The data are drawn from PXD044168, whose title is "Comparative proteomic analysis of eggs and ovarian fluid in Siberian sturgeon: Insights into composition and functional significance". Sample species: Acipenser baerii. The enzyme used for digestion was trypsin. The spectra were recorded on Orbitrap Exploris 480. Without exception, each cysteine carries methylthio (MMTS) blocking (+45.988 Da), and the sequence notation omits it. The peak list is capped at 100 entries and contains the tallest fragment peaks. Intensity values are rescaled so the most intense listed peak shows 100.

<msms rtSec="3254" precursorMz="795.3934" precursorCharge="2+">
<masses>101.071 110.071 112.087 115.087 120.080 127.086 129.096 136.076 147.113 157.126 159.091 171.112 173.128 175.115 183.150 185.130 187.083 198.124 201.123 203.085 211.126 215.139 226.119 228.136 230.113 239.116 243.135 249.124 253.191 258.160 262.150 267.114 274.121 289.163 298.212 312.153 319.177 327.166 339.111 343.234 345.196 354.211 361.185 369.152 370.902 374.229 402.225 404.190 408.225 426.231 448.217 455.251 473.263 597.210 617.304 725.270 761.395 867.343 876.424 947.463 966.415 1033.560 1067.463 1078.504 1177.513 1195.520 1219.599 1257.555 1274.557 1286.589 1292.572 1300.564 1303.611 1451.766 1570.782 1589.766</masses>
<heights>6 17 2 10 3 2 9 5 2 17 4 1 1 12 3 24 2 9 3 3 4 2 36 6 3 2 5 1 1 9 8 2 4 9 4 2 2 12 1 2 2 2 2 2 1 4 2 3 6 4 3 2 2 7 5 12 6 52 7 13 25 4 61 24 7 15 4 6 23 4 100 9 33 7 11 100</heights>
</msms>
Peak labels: 1292.572 y12, 1067.463 y10, 867.343 y8, 226.119 int PQ, 966.415 y9, 185.130 b2, 1274.557 y12-H2O, 1195.520 y11, 327.166 int PQT, 725.270 y6, 198.124 int PQ-CO, 262.150 y2, 597.210 y5, 1177.513 y11-H2O, 101.071 imm(Q), 426.231 int PQTV, 298.212 b3, 448.217 y4, 201.123 int TV, 230.113 int QT, 112.087 imm(R-NH3), 171.112 int VA, 173.128 int TV-CO
Shortlist: {"ALLPQTVAAQCGESR": "99%"}
Mods: only the fixed ones
Formula: C65H112N20O22S2
Precursor mass error: +1.3 ppm
Bond coverage: 10 of 14
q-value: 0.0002
Observed mass: 1588.772 Da
Order taken from the database: A1-L2, G12-E13, S14-R15